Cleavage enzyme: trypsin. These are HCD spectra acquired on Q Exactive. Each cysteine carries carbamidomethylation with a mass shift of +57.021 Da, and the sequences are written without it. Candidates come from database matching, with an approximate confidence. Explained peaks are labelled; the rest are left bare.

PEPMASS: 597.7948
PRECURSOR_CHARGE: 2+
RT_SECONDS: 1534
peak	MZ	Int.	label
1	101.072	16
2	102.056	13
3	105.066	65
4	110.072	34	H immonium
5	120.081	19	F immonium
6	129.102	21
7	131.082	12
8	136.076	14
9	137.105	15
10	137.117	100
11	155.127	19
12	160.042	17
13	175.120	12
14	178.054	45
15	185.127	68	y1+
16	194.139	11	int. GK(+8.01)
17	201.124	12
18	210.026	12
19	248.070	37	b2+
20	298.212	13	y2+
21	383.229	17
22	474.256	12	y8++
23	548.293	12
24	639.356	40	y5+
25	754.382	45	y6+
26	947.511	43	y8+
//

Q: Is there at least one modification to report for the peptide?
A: Yes. Modification(s): a heavy SILAC label on K4 and a heavy SILAC label on R10.

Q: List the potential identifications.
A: SCGK(+8.01)DGFHIR(+10.01)
Reliability: very high

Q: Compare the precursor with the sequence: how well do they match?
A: m/z (calc) = 597.7938; error = +1.7 ppm.